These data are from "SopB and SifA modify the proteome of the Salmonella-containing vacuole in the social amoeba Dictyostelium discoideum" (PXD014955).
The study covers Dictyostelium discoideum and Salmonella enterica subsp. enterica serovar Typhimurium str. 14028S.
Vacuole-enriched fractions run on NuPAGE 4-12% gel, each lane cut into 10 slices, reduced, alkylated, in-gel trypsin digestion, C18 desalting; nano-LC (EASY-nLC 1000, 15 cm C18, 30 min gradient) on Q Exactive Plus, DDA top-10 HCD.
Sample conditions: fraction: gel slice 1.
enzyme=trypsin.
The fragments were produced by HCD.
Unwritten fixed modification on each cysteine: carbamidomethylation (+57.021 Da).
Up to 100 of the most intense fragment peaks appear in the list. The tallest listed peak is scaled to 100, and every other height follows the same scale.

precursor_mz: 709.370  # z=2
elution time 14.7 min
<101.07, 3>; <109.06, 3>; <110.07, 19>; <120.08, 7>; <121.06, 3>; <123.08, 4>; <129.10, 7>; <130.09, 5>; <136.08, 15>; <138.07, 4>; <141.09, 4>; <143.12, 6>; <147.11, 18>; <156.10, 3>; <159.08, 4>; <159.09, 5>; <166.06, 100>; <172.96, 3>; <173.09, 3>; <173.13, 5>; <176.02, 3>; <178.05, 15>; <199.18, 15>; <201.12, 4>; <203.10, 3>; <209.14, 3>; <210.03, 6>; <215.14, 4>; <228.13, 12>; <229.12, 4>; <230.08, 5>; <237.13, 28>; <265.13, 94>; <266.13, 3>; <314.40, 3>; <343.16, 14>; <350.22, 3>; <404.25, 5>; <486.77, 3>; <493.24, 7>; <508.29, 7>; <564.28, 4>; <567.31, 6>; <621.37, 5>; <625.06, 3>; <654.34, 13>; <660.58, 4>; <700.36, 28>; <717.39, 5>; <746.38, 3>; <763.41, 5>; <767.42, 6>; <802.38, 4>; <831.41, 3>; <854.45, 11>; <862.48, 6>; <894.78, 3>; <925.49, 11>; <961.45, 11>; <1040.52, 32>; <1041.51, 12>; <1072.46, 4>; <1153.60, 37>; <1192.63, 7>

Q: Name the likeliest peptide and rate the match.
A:
- (+27.99)-HVIDASLSYGSIK, probability 0.85
- another sequence or form, probability 0.15

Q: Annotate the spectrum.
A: H immonium 110.07, y_1-H2O 129.10, y_1-NH3 130.09, Y immonium 136.08, a_1 138.07, y_1 147.11, int. AS 159.08, b_1 166.06, int. SL-CO 173.13, int. SL 201.12, int. ID 229.12, a_2 237.13, b_2 265.13, a_3 350.22, y_4 404.25, b_4 493.24, b_5 564.28, y_5 567.31, y_6 654.34, parent-H2O^2 700.36, b_7-H2O 746.38, y_7 767.42, y_8 854.45, y_9 925.49, y_10 1040.52, y_11 1153.60

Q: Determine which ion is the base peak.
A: The identity of the m/z 166.06 peak is b_1: the first residue (H), charge 1+.

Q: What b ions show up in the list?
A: b1, b2, b4 and b5.